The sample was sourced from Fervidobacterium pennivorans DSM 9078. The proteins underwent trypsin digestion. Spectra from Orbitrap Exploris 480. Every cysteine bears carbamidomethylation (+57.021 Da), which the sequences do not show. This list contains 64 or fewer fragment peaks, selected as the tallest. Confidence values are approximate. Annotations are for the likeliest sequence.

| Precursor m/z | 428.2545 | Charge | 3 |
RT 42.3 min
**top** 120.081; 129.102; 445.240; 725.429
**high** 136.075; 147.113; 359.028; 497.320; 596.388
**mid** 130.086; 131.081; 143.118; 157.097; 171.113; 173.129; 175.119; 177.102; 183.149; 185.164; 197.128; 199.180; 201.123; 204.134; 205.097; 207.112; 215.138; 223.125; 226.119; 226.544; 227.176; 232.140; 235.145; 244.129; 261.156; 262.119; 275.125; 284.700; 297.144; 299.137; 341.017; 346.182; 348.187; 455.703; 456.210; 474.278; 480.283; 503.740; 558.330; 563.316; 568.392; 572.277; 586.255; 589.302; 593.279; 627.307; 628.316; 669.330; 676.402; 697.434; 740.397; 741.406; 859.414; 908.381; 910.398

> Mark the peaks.
147.113 y1 +K
261.156 y2 +N
131.081 y2++
348.187 y3 +S
445.240 y4 +P
223.125 y4++
558.330 y5 +I
497.320 b5
596.388 b6 +V
725.429 b7 +E
129.102 y1-H2O
130.086 y1-NH3
244.129 y2-NH3
568.392 a6
697.434 a7
299.137 int(PSN)

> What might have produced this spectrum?
ARIVGVEIPSNK - firm, 99%

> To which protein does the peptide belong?
Small ribosomal subunit protein uS13 (rpsM, H9UD72), residues 2 to 13.

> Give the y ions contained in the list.
y1, y2, y3, y4 and y5.

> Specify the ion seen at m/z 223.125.
The peak at m/z 223.125 comes from y4++, that is, the last 4 residues (PSNK), charge 2+.

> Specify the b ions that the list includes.
b5, b6 and b7.